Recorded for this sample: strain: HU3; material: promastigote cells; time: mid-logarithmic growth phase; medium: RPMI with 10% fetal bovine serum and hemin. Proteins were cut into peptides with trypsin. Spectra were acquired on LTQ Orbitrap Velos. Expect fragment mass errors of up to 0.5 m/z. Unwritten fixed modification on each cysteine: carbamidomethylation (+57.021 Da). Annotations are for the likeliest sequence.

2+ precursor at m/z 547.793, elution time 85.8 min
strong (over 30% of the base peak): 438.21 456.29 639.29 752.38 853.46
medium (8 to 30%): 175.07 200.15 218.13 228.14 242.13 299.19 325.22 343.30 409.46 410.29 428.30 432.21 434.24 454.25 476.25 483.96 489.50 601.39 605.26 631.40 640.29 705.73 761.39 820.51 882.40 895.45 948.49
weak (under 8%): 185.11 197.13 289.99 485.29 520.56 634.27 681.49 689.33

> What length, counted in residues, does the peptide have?
10 residues long.

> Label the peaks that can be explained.
m/z 218.13: y2 +AK
m/z 476.25: y4 +EE
m/z 639.29: y5 +Y
m/z 752.38: y6 +I
m/z 853.46: y7 +T
m/z 483.96: y8(2+) +L
m/z 242.13: b3 +GAL
m/z 343.30: b4 +T
m/z 456.29: b5 +I
m/z 948.49: b9
m/z 200.15: y2-18
m/z 325.22: b4-18
m/z 438.21: b5-18
m/z 601.39: b6-18
m/z 428.30: a5
m/z 640.29: y5 13C

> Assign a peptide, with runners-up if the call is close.
GALTIYEEAK (0.99)